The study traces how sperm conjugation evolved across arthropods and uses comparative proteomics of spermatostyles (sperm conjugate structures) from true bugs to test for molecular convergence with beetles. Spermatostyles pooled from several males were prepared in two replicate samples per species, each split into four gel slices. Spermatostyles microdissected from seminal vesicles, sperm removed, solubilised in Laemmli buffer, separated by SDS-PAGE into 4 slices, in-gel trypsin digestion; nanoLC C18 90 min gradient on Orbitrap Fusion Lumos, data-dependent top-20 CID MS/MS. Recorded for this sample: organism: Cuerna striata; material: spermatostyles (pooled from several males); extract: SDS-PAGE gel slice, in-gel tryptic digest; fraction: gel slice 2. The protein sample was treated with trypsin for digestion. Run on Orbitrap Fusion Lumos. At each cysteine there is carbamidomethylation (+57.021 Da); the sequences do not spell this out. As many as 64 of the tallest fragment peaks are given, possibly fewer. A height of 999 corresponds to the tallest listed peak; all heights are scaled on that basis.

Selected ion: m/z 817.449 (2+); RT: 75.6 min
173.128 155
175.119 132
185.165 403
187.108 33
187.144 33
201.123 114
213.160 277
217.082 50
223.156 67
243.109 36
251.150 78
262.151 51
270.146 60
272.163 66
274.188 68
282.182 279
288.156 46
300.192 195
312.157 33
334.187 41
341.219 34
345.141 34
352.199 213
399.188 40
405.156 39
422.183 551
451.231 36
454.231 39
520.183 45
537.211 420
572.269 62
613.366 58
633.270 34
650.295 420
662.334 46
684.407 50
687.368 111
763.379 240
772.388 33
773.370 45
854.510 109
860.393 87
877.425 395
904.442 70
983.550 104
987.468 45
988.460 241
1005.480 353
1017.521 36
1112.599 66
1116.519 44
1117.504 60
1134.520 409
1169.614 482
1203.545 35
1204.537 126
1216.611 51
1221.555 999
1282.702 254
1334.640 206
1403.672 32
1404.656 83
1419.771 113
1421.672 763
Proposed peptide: TIHLGEEGIAPLEVR (99%)
PTMs: none; Elemental formula: C72H120N20O23; Calculated monoisotopic mass: 1632.8835 Da; Source protein: Methanethiol oxidase (g.33639, A0A1B6H0Q8); Precursor neutral mass: 1632.883 Da; Stretches of unproven order: T1-I2, G8-I9, P11-E13
Identified fragments: [(175.119, "y1"), (187.144, "a2"), (274.188, "y2"), (334.187, "b3-H2O"), (352.199, "b3"), (613.366, "y5"), (684.407, "y6"), (854.510, "y8"), (983.550, "y9"), (1112.599, "y10"), (1169.614, "y11"), (1282.702, "y12"), (1419.771, "y13")]
Another precursor seems to contribute: LVSLSEQNLIDCSR/2 at m/z 817.41, with b2 213.160, y2 262.151, b3 300.192, y3 422.183, y4 537.211, y5 650.295, y6 763.379, y7 877.425, y8 1005.480, y9 1134.520, y10 1221.555, y11 1334.640, y12 1421.672